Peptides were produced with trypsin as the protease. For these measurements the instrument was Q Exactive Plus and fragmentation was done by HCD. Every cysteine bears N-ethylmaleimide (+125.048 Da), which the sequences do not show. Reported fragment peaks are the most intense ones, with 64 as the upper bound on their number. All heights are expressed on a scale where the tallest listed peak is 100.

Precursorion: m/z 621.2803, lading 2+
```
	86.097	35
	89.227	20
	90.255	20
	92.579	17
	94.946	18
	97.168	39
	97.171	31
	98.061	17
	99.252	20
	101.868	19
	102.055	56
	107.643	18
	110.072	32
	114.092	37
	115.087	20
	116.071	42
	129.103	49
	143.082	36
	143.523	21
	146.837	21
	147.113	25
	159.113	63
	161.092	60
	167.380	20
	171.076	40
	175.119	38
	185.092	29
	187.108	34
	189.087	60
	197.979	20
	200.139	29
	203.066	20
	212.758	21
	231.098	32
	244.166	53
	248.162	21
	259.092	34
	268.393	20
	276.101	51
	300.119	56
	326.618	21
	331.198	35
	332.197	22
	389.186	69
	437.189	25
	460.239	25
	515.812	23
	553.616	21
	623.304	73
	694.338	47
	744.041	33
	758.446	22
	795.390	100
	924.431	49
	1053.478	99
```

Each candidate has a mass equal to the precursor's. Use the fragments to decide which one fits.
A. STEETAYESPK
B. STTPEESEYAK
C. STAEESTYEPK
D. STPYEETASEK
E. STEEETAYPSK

STEETAYESPK, listed as A. Matched b and y ion counts: 10 for A, 3 for B, 4 for C, 3 for D and 6 for E.

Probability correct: 99%
Marked peaks: E immonium = 102.055, y1-H2O = 129.103, y1 = 147.113, a2 = 161.092, b2-H2O = 171.076, internal-SP = 185.092, b2 = 189.087, internal-TE = 231.098, y2 = 244.166, internal-EE = 259.092, b3-H2O = 300.119, y3 = 331.198, y4 = 460.239, y5 = 623.304, y6 = 694.338, y7 = 795.390, y8 = 924.431, y9 = 1053.478